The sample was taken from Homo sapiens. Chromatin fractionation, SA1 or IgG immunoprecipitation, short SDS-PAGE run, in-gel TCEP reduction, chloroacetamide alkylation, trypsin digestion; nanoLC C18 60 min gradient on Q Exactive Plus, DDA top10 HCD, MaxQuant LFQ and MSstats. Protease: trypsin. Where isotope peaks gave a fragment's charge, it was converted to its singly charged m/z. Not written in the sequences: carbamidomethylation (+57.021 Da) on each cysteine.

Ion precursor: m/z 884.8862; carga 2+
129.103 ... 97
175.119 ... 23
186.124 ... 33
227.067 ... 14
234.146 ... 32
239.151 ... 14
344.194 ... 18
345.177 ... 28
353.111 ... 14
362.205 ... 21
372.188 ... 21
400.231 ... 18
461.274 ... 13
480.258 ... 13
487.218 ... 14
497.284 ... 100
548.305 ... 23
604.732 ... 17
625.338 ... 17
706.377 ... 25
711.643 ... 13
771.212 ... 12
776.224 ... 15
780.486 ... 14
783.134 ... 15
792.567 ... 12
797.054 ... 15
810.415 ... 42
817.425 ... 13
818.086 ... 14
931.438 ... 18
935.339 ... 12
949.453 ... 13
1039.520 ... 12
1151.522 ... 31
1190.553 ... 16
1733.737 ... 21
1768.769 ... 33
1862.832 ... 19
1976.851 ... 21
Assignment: GKADDMSDDQGTSVQSK
ID confidence: 99%
Elemental formula: C68H113N21O32S; Precursor error: -0.2 ppm; Matched intensity: 47%; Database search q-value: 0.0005; Organism: Homo sapiens; Precursor neutral mass: 1767.758 Da
Annotated peaks:
129.10,y1-H2O
186.12,b2
1768.77,precursor
234.15,y2
1151.52,y11
345.18,y3-NH3
706.38,y7
548.31,y5
362.21,y3
372.19,b4
344.19,y3-H2O
487.22,b5
239.15,b3-H2O
461.27,y4
949.45,y9
935.34,b9